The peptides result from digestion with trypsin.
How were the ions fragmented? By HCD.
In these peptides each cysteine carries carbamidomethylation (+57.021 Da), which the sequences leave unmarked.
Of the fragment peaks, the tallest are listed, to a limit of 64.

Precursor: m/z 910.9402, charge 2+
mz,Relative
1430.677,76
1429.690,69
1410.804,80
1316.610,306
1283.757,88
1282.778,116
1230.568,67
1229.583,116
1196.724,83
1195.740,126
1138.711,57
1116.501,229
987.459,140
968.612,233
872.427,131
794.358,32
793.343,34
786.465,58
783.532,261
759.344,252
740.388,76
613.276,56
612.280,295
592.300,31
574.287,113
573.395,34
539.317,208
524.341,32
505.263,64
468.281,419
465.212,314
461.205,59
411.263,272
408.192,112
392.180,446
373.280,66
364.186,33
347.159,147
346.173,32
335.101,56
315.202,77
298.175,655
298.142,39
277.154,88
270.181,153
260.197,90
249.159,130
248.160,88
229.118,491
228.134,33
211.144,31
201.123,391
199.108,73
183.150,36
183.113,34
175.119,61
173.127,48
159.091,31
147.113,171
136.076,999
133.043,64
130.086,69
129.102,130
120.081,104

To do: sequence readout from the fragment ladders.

Neutral precursor mass: 1819.866 Da, from m/z 910.9402 at charge 2+.

y ladder, read from the C-terminal end, beginning with water plus a proton (19.018):
y1 147.113: +128.095 = K
y2 248.160: +101.047 = T
y3 408.192: +160.032 = C(+57.02)
y4 465.212: +57.020 = G
y5 612.280: +147.068 = F
y6 759.344: +147.064 = F
y7 872.427: +113.083 = L/I
y8 987.459: +115.032 = D
y9 1116.501: +129.042 = E
y10 1229.583: +113.082 = L/I
y11 1316.610: +87.027 = S
y12 1429.690: +113.080 = L/I
Beyond the last y ion, up to the whole peptide (MH+): 391.18 = an open gap

b series from the N-terminal end, starting value H+ (1.007):
b2 229.118: +228.111 = a gap consistent with D + L/I, or E + V, or M + P
b3 392.180: +163.062 = Y
b4 505.263: +113.083 = L/I
b5 592.300: +87.037 = S

Result: {228.111}YLSLEDLFFGCTK, incomplete where a mass is shown. Leu and Ile weigh the same, so both are written L.

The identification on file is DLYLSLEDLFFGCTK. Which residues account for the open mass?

DL accounts for the 228.111 gap (calc. 228.111).
Calculated mass 1819.870 Da; observed 1819.866 Da.

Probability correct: 99%
Labelled peaks: immonium F (120.081); y1-H2O (129.102); y1-NH3 (130.086); immonium C(cam) (133.043); immonium Y (136.076); y1 (147.113); a2 (201.123); b2 (229.118); y2 (248.160); internal-LY-CO (249.159); internal-LY (277.154); a3 (364.186); b3 (392.180); y3 (408.192); y4 (465.212); b4 (505.263); b5-H2O (574.287); b5 (592.300); y5 (612.280); y6 (759.344); y7 (872.427); y8 (987.459); y9 (1116.501); y10 (1229.583); y11 (1316.610); y12 (1429.690)